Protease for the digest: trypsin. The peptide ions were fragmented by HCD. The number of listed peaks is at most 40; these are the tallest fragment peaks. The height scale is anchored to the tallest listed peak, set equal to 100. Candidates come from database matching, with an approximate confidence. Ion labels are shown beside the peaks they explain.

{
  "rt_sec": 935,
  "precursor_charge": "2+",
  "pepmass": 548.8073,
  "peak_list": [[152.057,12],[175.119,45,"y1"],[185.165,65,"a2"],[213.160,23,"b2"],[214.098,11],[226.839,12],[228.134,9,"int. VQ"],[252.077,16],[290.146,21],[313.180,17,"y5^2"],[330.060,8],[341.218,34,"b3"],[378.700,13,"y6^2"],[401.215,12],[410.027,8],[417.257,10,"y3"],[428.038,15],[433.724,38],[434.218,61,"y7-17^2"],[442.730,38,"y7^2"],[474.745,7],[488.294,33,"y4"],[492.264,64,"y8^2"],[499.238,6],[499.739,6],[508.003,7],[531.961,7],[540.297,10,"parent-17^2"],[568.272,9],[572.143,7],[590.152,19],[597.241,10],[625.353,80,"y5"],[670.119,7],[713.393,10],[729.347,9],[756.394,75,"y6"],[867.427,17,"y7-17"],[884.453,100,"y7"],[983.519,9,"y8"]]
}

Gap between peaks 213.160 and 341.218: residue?
It works out to 128.058, which fits glutamine (Q) (residue mass 128.059).

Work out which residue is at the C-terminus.
Arginine, R.

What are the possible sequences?
IVQMHANKR [confident, 99%]

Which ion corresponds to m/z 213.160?
At m/z 213.160: b2, corresponding to the first 2 residues (IV), charge 1+.

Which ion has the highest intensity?
The m/z 884.453 peak is y7, meaning the last 7 residues (QMHANKR), charge 1+.

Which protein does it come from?
Elongation factor G (fusA, P0A6N0), residues 363 to 371.

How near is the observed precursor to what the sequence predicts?
m/z (calc) = 548.8058; error = +2.7 ppm.